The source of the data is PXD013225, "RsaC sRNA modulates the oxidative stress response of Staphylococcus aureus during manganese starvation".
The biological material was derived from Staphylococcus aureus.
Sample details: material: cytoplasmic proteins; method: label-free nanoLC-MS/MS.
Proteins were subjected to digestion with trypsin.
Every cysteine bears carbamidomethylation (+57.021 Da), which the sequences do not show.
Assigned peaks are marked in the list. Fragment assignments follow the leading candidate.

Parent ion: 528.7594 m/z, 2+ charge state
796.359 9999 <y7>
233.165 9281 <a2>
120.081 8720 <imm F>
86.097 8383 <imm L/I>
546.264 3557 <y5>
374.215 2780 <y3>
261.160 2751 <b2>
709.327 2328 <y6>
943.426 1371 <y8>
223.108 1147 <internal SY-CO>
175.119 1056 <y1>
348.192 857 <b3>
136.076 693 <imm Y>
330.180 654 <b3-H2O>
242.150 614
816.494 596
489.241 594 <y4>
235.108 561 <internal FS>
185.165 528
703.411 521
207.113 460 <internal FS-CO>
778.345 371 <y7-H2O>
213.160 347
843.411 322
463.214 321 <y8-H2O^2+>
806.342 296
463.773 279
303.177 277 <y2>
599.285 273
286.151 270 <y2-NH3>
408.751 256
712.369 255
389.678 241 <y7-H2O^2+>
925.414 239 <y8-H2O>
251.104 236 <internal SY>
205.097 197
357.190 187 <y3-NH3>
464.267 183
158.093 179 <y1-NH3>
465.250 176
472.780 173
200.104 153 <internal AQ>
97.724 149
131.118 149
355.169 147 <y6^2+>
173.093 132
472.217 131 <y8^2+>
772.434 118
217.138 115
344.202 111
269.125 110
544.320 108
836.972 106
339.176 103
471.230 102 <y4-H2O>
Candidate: LFSYGDAQR (prob. 0.99)
Modified residues: none
Calculated mass: 1055.5036 Da
Error: +0.6 ppm
Matched intensity: 90%
Backbone bonds with an ion: 8 of 8
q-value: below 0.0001
Order not fixed by the main ion series: none